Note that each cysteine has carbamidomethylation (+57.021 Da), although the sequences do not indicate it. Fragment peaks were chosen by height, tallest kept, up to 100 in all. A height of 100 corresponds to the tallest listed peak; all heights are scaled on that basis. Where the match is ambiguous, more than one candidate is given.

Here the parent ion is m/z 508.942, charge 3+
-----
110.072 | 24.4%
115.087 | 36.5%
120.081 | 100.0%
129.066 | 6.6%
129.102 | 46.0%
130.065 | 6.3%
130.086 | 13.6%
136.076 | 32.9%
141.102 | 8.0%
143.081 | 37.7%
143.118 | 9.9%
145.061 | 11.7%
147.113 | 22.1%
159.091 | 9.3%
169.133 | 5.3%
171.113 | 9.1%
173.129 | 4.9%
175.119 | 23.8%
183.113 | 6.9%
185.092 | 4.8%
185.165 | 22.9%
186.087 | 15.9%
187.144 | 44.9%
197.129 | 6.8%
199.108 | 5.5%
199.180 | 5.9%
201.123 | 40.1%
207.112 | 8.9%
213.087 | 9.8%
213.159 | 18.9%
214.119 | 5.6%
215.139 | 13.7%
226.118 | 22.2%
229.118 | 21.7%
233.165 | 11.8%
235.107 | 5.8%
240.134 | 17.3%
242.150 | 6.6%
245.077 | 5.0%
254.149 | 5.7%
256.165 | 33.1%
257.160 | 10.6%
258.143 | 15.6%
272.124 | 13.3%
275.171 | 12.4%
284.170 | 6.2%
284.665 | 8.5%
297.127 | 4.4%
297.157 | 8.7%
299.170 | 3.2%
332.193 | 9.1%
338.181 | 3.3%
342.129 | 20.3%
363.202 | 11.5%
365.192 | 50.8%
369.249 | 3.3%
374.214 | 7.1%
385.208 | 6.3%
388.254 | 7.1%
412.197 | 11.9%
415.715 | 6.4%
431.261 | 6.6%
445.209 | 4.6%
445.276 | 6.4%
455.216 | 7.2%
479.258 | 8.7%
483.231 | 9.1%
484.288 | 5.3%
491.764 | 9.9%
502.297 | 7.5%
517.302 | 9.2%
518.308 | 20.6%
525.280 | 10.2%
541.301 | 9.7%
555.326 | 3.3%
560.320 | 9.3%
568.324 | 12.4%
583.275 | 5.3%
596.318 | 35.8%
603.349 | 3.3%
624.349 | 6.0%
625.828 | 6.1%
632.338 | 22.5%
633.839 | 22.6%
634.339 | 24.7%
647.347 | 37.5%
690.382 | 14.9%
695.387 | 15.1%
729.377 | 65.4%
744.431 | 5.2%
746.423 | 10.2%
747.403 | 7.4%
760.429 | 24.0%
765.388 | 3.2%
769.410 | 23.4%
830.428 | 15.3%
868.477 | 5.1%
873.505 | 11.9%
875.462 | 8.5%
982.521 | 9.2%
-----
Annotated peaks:
* 129.102 = y1-18
* 130.086 = y1-17
* 141.102 = a2
* 147.113 = y1
* 159.091 = imm W
* 257.160 = y2-18
* 258.143 = y2-17
* 275.171 = y2
* 297.157 = b3
* 342.129 = internal-PDE
* 365.192 = y6^2
* 388.254 = y3
* 412.197 = internal-PQW
* 415.715 = y7^2
* 455.216 = internal-PDEI
* 483.231 = b4
* 517.302 = y4
* 525.280 = internal-PQWL
* 568.324 = a5
* 583.275 = internal-PDEIQ
* 596.318 = b5
* 624.349 = internal-PQWLV
* 695.387 = b6
* 729.377 = y6
* 830.428 = y7
Best hit: APQWLVTPDEIQK
Confidence: 0.99
Modifications: none
Calculated mass: 1523.7984 Da
Backbone bonds with an ion: 9 of 12
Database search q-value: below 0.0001
Probably mixed in: IDLVSFTGSTAVGQK, charge 3, m/z 508.28; its peaks: b2 229.118, y3 332.193, y4 431.261, y5 502.297, y6 603.349, y7 690.382, y8 747.403

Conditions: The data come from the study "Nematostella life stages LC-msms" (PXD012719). The sample was taken from Nematostella vectensis. Protease used: trypsin. The fragmentation method was HCD, and the measurements were made on Q Exactive.